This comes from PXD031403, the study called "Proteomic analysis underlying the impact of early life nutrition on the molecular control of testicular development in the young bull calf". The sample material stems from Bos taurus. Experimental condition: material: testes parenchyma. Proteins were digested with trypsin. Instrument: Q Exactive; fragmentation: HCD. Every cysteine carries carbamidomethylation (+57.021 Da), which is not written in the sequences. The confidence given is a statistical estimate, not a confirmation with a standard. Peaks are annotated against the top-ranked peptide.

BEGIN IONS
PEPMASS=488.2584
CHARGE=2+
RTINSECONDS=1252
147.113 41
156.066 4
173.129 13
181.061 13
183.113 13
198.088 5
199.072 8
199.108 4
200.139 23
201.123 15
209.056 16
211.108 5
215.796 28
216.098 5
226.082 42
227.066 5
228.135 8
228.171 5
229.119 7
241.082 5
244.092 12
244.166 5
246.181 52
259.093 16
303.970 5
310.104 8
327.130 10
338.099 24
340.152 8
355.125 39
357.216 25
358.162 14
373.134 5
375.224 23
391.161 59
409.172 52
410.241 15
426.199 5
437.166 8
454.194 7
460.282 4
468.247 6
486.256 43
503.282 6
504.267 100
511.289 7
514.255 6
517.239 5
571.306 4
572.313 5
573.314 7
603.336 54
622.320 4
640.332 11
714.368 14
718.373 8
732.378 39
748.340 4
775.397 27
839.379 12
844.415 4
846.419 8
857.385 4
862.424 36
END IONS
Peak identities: 147.113 y1 +K, 503.282 y4 +LQD, 718.373 y6 +SQ, 775.397 y7 +G, 862.424 y8 +S, 201.123 b2 +LS, 486.256 y4-NH3, 844.415 y8-H2O, 183.113 b2-H2O, 173.129 a2
Leading candidate: LSGSQLQDK
How sure: 90%
Other possibilities: LSGSQQLDK 10%
Mods: none | Intensity explained: 19% | Bonds covered: 5 of 8 | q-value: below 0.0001 | Taxon: Bos taurus | Precursor neutral mass: 974.502 Da